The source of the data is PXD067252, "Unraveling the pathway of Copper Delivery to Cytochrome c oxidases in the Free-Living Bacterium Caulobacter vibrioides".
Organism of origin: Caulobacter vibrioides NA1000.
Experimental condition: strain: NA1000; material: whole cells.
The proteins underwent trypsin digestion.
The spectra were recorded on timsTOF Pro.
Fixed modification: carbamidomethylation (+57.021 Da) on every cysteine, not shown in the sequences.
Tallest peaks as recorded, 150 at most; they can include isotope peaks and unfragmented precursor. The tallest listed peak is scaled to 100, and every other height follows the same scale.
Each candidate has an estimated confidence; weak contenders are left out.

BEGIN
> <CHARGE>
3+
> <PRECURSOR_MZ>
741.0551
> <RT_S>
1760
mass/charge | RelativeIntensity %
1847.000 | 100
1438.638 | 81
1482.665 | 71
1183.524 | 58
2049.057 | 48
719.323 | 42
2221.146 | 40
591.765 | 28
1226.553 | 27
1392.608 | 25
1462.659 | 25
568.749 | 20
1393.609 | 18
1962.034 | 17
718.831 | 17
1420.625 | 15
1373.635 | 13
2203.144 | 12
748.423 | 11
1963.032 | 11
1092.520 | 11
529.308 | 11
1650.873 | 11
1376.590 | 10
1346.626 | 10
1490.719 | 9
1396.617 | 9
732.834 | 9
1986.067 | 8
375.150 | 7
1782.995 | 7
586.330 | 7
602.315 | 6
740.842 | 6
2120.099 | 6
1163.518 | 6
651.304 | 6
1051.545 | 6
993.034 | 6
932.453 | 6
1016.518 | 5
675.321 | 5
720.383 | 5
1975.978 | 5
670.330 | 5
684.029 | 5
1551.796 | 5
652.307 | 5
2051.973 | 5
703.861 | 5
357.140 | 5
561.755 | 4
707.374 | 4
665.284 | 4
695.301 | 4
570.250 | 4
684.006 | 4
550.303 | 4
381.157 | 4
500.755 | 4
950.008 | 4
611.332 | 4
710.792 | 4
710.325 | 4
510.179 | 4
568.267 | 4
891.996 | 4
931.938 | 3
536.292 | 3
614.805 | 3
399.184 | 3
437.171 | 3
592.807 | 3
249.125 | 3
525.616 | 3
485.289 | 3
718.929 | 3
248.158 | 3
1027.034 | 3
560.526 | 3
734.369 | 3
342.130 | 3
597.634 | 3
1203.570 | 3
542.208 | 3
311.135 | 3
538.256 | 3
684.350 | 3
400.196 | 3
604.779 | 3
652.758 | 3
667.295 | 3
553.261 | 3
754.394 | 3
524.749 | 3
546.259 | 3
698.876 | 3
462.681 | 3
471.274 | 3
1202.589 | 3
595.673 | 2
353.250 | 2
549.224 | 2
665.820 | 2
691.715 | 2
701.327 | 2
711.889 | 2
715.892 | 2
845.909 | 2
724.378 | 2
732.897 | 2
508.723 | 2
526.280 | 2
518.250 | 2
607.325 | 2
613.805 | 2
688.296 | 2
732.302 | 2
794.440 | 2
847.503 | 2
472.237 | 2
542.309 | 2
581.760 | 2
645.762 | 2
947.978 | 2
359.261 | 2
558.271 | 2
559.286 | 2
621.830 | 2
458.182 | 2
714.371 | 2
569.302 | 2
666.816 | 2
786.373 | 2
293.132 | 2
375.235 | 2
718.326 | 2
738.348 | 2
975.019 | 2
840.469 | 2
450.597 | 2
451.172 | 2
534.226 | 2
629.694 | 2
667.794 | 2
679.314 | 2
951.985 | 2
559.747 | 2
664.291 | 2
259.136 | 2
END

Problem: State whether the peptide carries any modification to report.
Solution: Yes, specifically oxidation on M13.

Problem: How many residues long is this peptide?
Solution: 20 residues in total.

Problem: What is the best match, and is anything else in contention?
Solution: TASDPVVEKDKGM(ox)VPYEIVK 0.99

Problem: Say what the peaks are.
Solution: [(357.140, "b4-H2O"), (359.261, "y3"), (375.150, "b4"), (399.184, "int SDPV"), (471.274, "y4-NH3"), (472.237, "int VEKD"), (526.280, "y9++"), (553.261, "b6-H2O"), (602.315, "int PYEIV"), (670.330, "b7"), (679.314, "b13-NH3++"), (711.889, "y12++"), (748.423, "y6"), (847.503, "y7"), (931.938, "b17++"), (1016.518, "y18-NH3++"), (1051.545, "y9"), (1551.796, "y13"), (1650.873, "y14"), (1782.995, "y16-CH4SO"), (1847.000, "y16"), (1962.034, "y17"), (1963.032, "y17 iso1"), (1975.978, "b18"), (2049.057, "y18"), (2120.099, "y19"), (2221.146, "precursor")]

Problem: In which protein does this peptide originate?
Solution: Chaperone protein DnaK (dnaK, P20442), residues 76 to 95.

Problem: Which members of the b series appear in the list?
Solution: b4, b7, b17 and b18.